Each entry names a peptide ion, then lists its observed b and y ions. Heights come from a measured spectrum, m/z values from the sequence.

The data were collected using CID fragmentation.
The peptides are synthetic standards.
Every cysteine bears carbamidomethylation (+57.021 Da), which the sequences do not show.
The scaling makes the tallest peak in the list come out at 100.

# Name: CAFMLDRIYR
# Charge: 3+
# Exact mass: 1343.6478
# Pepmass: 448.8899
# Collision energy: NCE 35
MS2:
(175.119) 1 y1
(226.137) 1 y3 2+
(232.075) 6 b2
(304.187) 6 y4 2+
(338.182) 1 y2
(361.701) 5 y5 2+
(379.143) 4 b3
(418.243) 9 y6 2+
(451.266) 1 y3
(483.763) 14 y7 2+
(504.244) 1 b8 2+
(510.184) 1 b4
(557.297) 100 y8 2+
(585.775) 1 b9 2+
(592.816) 12 y9 2+
(607.367) 1 y4
(623.268) 1 b5
(722.394) 1 y5
(738.295) 1 b6
(835.478) 1 y6
(894.396) 1 b7
(1007.480) 1 b8
//

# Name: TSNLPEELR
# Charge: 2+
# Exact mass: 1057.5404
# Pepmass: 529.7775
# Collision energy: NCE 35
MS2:
(175.119) 1 y1
(189.087) 3 b2
(273.648) 1 y4 2+
(288.203) 3 y2
(303.130) 11 b3
(322.174) 1 y5 2+
(378.716) 1 y6 2+
(416.214) 36 b4
(417.246) 7 y3
(435.738) 5 y7 2+
(479.254) 1 y8 2+
(513.267) 1 b5
(546.288) 1 y4
(643.341) 100 y5
(756.425) 9 y6
(771.352) 1 b7
(870.468) 15 y7
(884.436) 1 b8
(957.500) 1 y8
//

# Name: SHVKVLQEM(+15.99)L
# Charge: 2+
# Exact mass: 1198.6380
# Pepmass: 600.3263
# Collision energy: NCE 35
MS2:
(225.098) 45 b2
(276.169) 1 b5 2+
(279.137) 18 y2
(324.167) 40 b3
(332.711) 1 b6 2+
(408.180) 19 y3
(452.262) 16 b4
(461.261) 9 b8 2+
(534.779) 100 b9 2+
(536.238) 34 y4
(551.330) 22 b5
(556.810) 12 y9 2+
(649.323) 16 y5
(664.414) 63 b6
(748.391) 15 y6
(792.473) 48 b7
(876.486) 37 y7
(921.515) 32 b8
(975.554) 56 y8
(1068.551) 1 b9
(1112.613) 1 y9
//